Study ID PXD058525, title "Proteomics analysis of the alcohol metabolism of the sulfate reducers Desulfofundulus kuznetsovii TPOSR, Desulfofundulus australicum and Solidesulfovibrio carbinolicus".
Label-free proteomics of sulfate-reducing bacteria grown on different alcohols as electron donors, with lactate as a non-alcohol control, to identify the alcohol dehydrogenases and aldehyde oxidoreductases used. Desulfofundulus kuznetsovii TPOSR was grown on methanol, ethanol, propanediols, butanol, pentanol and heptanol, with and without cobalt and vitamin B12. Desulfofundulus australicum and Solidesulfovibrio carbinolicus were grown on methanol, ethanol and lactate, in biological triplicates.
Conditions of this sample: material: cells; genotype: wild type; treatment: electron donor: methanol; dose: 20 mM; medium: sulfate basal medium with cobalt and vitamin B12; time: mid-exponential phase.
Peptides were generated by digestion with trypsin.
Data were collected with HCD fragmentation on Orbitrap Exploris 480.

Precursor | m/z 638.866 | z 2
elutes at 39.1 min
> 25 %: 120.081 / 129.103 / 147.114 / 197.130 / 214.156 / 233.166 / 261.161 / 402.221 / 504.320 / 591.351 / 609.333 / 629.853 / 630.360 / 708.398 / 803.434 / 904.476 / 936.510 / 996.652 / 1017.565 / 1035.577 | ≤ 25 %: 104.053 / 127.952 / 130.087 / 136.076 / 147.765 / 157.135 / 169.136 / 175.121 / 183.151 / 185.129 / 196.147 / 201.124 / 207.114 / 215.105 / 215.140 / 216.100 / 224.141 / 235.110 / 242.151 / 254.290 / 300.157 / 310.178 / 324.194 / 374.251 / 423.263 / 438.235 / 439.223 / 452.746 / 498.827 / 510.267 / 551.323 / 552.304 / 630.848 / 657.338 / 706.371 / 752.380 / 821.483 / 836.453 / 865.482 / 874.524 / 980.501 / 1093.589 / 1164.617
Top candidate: QLVDLVGELYK, secure
Formula: C59H97N13O18
Share of listed intensity explained: 40%
Bond coverage: 9 of 10
Source protein: DNA invertase (C3Y92_20130, A0A4P6HQJ4)
Measured neutral mass: 1275.717 Da
Ion assignments: {"y1": 147.114, "y2": 310.178, "y3": 423.263, "y4": 552.304, "y5": 609.333, "y6": 708.398, "y7": 821.483, "y8": 936.510, "y9": 1035.577, "b2": 242.151, "y1-H2O": 129.103, "y1-NH3": 130.087, "y9-H2O": 1017.565, "b2-H2O": 224.141, "b3-NH3": 324.194, "b4-H2O": 438.235, "b4-NH3": 439.223, "b5-H2O": 551.323, "b8-H2O": 836.453, "a2": 214.156, "p-H2O++": 629.853, "int(GEL)": 300.157, "imm. Y": 136.076, "p-H2O++ iso1": 630.360}